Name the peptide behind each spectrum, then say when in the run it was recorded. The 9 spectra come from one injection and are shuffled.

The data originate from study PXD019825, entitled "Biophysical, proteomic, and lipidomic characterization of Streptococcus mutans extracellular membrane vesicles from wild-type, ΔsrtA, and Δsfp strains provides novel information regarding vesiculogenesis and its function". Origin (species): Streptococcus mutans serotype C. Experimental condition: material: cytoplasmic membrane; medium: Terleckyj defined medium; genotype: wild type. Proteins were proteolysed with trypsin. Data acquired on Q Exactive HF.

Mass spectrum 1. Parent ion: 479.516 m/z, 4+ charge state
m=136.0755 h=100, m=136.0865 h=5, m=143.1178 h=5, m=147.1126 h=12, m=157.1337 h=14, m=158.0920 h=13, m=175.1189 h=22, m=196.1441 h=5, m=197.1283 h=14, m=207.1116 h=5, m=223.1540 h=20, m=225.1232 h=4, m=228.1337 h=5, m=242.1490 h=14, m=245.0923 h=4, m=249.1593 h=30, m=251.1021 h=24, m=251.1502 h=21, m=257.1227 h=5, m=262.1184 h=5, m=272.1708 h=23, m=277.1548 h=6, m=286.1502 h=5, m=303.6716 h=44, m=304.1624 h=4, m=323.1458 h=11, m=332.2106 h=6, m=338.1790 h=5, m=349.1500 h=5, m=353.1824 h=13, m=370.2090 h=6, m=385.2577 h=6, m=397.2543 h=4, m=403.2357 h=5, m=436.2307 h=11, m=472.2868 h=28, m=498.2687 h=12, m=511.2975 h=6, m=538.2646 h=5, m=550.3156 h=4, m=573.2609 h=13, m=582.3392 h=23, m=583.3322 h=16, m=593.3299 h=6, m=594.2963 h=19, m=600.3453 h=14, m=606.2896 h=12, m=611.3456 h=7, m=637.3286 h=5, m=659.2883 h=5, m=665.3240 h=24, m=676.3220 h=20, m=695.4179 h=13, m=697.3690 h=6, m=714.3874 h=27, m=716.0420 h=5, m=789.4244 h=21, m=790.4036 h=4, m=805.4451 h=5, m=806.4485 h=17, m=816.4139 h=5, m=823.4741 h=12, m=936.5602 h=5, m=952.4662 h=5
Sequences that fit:
1. FNEKSPIYLQIANHIK (0.99)
Labelled peaks: 147.11: y1 | 397.25: y3 | 511.30: y4 | 582.34: y5 | 695.42: y6 | 823.47: y7 | 936.56: y8 | 550.32: y9++ | 262.12: b2 | 606.29: b5 | 806.45: y7-NH3 | 245.09: b2-NH3 | 323.15: internal ANH | 436.23: internal IANH | 136.08: immonium Y
Looks chimeric with: QIQQILNQSIPR [z=3] - 175.12: y1 | 242.15: b2 | 272.17: y2 | 370.21: b3 | 385.26: y3 | 472.29: y4 | 498.27: b4 | 600.35: y5 | 611.35: b5 | 714.39: y6
Elution time: 63.2 minutes

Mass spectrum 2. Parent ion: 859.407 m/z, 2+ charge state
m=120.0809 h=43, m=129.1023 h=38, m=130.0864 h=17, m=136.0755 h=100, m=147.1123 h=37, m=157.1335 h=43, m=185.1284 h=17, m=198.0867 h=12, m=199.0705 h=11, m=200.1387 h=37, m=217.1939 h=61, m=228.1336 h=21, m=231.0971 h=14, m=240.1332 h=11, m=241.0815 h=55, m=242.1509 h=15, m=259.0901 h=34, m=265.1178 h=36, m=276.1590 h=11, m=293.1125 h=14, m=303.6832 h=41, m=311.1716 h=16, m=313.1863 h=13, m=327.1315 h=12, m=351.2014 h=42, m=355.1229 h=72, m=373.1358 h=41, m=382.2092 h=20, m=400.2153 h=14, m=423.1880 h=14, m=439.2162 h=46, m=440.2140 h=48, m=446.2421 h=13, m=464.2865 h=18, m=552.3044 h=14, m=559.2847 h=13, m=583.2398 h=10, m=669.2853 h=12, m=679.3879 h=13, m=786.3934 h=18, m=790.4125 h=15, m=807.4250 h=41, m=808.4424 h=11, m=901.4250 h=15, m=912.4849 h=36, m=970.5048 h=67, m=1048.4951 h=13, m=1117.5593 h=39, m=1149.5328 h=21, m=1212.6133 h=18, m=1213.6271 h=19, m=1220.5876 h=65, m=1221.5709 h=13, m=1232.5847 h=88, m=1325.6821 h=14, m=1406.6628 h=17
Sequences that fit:
1. EENIDFYQNTLGFK (0.99)
Labelled peaks: 147.11: y1 | 351.20: y3 | 464.29: y4 | 679.39: y6 | 807.43: y7 | 970.50: y8 | 1117.56: y9 | 559.28: y9++ | 1232.58: y10 | 259.09: b2 | 373.14: b3 | 129.10: y1-H2O | 130.09: y1-NH3 | 790.41: y7-NH3 | 241.08: b2-H2O | 355.12: b3-H2O | 583.24: b5-H2O | 231.10: a2 | 200.14: internal NI-CO | 228.13: internal NI | 120.08: immonium F | 136.08: immonium Y
Looks chimeric with: ALQSVATFDAYIYEK [z=2] - 185.13: b2 | 313.19: b3 | 400.22: b4 | 439.22: y3 | 552.30: y4 | 901.43: y7 | 1048.50: y8
Elution time: 87.7 minutes

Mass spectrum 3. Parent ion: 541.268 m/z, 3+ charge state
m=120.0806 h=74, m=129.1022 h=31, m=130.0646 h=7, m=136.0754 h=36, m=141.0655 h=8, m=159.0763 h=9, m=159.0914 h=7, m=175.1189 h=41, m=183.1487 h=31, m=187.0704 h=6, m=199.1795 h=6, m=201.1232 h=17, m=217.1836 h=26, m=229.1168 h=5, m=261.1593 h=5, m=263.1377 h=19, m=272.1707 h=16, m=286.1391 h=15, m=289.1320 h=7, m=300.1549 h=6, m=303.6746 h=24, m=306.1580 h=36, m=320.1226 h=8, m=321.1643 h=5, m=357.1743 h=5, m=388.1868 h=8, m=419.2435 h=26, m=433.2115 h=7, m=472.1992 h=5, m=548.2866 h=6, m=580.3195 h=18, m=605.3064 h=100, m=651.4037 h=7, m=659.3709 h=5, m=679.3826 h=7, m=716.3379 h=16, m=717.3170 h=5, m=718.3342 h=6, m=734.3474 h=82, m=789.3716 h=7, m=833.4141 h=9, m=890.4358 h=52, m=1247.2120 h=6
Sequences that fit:
1. ADIGDFLGVEGEIMR (0.99)
Labelled peaks: 175.12: y1 | 306.16: y2 | 419.24: y3 | 548.29: y4 | 605.31: y5 | 734.35: y6 | 833.41: y7 | 890.44: y8 | 187.07: b2 | 300.15: b3 | 357.17: b4 | 472.20: b5 | 789.37: b8 | 289.13: y2-NH3 | 716.34: y6-H2O | 717.32: y6-NH3 | 159.08: a2 | 201.12: internal DI-CO | 229.12: internal DI | 261.16: internal FL | 286.14: internal DIG | 320.12: internal GDF | 120.08: immonium F
Elution time: 112.0 minutes

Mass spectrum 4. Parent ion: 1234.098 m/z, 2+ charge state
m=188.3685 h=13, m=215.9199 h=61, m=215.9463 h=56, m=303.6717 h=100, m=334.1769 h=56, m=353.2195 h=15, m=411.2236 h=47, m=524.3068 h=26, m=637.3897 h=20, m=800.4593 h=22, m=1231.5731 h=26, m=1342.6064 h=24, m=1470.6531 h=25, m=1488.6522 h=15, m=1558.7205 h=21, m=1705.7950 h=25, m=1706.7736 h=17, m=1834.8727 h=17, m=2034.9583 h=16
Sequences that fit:
1. LGYVSLEFAQQSNDDYLLTYK (0.90)
Labelled peaks: 411.22: y3 | 524.31: y4 | 637.39: y5 | 800.46: y6 | 1231.57: y10 | 1558.72: y13 | 1705.80: y14 | 1834.87: y15 | 2034.96: y17 | 334.18: b3 | 1342.61: y11-NH3 | 1470.65: y12-NH3
Elution time: 108.4 minutes

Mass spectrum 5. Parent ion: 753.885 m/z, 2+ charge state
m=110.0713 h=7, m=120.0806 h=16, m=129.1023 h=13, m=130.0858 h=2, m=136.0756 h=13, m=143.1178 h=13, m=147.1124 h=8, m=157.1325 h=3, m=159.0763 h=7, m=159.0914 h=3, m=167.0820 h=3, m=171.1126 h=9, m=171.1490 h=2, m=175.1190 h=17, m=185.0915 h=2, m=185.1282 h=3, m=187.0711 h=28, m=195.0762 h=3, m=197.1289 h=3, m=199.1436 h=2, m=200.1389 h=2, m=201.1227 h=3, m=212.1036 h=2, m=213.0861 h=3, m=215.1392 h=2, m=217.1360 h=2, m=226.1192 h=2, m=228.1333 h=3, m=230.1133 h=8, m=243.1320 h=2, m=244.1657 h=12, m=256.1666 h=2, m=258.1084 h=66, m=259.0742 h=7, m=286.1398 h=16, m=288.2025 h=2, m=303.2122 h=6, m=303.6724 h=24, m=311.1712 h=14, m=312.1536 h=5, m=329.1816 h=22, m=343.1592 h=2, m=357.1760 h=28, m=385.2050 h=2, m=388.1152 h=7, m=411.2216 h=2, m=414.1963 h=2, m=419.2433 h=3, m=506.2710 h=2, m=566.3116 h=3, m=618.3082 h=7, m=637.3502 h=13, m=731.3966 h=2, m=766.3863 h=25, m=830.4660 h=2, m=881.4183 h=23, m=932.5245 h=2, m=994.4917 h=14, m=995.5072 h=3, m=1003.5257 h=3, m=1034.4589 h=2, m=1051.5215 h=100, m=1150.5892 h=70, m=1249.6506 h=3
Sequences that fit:
1. ADAVVGLDEAFMLR (0.99)
Labelled peaks: 175.12: y1 | 288.20: y2 | 419.24: y3 | 566.31: y4 | 637.35: y5 | 766.39: y6 | 881.42: y7 | 994.49: y8 | 1051.52: y9 | 1150.59: y10 | 1249.65: y11 | 187.07: b2 | 258.11: b3 | 357.18: b4 | 159.08: a2 | 230.11: a3 | 329.18: a4 | 143.12: internal AV-CO | 171.11: internal AV | 171.15: internal VV-CO | 199.14: internal VV | 256.17: internal VVG | 286.14: internal DAV | 385.21: internal DAVV | 120.08: immonium F
Elution time: 101.8 minutes

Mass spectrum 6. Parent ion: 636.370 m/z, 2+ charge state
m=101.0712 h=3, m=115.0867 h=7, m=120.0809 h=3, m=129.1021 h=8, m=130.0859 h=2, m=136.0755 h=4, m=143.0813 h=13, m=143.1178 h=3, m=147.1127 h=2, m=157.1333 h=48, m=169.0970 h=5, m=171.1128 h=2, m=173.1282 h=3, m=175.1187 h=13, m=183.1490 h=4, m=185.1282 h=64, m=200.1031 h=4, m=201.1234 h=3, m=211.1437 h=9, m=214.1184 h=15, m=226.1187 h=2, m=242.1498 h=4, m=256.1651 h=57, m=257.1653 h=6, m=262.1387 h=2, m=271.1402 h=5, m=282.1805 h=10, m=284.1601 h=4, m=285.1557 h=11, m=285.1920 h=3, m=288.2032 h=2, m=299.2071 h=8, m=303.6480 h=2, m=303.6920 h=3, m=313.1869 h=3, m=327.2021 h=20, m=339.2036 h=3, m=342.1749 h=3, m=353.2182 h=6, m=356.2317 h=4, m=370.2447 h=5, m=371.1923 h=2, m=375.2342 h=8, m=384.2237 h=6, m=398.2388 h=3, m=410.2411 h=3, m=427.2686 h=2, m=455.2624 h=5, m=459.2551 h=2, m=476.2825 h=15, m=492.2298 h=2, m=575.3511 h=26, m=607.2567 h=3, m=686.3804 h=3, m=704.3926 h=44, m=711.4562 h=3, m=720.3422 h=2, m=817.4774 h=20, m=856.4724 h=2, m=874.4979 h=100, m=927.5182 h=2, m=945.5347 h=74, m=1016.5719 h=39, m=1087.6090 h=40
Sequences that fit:
1. ALAAAGLEVTSIR (0.99)
Labelled peaks: 175.12: y1 | 288.20: y2 | 375.23: y3 | 476.28: y4 | 575.35: y5 | 704.39: y6 | 817.48: y7 | 874.50: y8 | 945.53: y9 | 1016.57: y10 | 1087.61: y11 | 185.13: b2 | 256.17: b3 | 327.20: b4 | 398.24: b5 | 455.26: b6 | 459.26: y4-NH3 | 686.38: y6-H2O | 927.52: y9-H2O | 157.13: a2 | 299.21: a4 | 370.24: a5 | 427.27: a6 | 115.09: internal AA-CO | 143.08: internal AA | 143.12: internal GL-CO | 171.11: internal GL | 173.13: internal VT-CO | 200.10: internal AAG | 201.12: internal VT | 214.12: internal AAA | 242.15: internal AGL | 271.14: internal AAAG | 313.19: internal AAGL | 371.19: internal AGLE
Elution time: 63.0 minutes

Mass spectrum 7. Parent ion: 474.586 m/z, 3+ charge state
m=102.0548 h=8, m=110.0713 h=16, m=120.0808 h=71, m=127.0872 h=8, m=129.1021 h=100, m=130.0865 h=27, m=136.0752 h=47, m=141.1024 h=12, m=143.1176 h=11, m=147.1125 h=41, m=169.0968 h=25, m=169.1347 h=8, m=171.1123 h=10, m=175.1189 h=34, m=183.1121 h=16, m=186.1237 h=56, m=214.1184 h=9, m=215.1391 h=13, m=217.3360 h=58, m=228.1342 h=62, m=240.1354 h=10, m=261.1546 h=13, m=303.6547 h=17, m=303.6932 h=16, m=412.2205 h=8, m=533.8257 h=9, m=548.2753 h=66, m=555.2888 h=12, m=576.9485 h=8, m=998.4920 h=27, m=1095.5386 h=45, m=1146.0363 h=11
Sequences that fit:
1. INVPGEKEFFNK (0.99)
Labelled peaks: 147.11: y1 | 261.15: y2 | 555.29: y4 | 998.49: y8 | 1095.54: y9 | 548.28: y9++ | 228.13: b2 | 129.10: y1-H2O | 130.09: y1-NH3 | 186.12: internal NV-CO | 214.12: internal NV | 412.22: internal PGEK | 102.05: immonium E | 120.08: immonium F
Elution time: 55.4 minutes

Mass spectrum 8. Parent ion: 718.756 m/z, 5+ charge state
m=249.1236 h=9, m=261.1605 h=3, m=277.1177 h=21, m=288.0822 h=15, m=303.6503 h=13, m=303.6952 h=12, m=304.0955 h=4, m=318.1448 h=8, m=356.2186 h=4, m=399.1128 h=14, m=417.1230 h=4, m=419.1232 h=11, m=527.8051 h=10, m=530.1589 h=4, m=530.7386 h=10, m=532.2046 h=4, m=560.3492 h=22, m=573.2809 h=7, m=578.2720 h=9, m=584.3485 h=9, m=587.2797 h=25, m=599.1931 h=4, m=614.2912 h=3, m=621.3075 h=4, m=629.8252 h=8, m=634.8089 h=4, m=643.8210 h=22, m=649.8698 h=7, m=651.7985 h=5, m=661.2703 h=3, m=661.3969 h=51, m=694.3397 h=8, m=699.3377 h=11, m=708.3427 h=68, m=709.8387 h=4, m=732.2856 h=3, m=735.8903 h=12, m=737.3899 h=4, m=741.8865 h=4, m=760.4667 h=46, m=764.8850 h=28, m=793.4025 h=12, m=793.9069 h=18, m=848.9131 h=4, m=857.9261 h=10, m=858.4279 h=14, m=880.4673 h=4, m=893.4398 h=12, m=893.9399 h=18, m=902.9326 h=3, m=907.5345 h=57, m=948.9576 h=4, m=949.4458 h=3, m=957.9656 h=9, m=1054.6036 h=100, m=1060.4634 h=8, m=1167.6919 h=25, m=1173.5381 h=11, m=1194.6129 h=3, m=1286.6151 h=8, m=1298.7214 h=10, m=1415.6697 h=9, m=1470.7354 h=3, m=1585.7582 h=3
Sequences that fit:
1. STFKDHNTELLELFEAEDGDMIFFVTGSLKR (0.99)
Labelled peaks: 560.35: y5 | 661.40: y6 | 760.47: y7 | 907.53: y8 | 1054.60: y9 | 527.81: y9++ | 1167.69: y10 | 584.35: y10++ | 1298.72: y11 | 649.87: y11++ | 735.89: y13++ | 793.40: y14++ | 857.93: y15++ | 893.44: y16++ | 957.97: y17++ | 1060.46: b9 | 530.74: b9++ | 1173.54: b10 | 587.28: b10++ | 643.82: b11++ | 1415.67: b12 | 708.34: b12++ | 764.89: b13++ | 902.93: b15++ | 848.91: y15-H2O++ | 948.96: y17-H2O++ | 949.45: y17-NH3++ | 318.14: b3-H2O | 578.27: b10-H2O++ | 634.81: b11-H2O++ | 699.34: b12-H2O++ | 893.94: b15-H2O++ | 249.12: internal TF | 261.16: internal LF | 277.12: internal FE | 288.08: internal DGD | 304.10: internal GDM | 356.22: internal ELL | 417.12: internal EDGD | 419.12: internal DGDM | 793.91: y14++ 13C | 858.43: y15++ 13C
Elution time: 131.0 minutes

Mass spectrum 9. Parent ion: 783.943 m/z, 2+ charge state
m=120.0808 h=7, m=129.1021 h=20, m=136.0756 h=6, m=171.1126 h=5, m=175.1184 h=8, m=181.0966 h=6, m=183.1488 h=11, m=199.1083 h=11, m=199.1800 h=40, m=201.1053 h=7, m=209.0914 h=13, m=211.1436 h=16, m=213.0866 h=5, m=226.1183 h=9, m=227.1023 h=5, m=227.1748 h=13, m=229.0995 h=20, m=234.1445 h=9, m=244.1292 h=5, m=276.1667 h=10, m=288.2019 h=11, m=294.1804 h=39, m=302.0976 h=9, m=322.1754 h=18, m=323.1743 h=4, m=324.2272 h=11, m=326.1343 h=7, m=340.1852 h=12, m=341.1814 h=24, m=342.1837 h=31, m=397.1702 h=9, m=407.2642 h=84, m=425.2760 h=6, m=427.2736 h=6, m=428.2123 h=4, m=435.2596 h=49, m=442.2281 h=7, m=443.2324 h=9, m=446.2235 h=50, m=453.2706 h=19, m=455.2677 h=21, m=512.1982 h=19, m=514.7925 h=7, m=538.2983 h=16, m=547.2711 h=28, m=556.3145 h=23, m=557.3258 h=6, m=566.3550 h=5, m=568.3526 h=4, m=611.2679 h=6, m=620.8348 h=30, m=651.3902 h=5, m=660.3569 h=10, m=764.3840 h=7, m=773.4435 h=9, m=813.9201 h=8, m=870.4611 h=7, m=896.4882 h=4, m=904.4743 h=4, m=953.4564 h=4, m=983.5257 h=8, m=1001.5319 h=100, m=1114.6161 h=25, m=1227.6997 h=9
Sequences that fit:
1. EPIIIPMILTPDKS (0.99)
Labelled peaks: 234.14: y2 | 446.22: y4 | 547.27: y5 | 660.36: y6 | 773.44: y7 | 904.47: y8 | 1001.53: y9 | 1114.62: y10 | 1227.70: y11 | 227.10: b2 | 340.19: b3 | 453.27: b4 | 566.36: b5 | 428.21: y4-H2O | 983.53: y9-H2O | 209.09: b2-H2O | 322.18: b3-H2O | 435.26: b4-H2O | 199.11: a2 | 425.28: a4 | 324.23: internal PII | 341.18: internal PDK | 342.18: internal IPM | 442.23: internal TPDK | 455.27: internal IIPM | 556.31: internal PMILT
Elution time: 107.2 minutes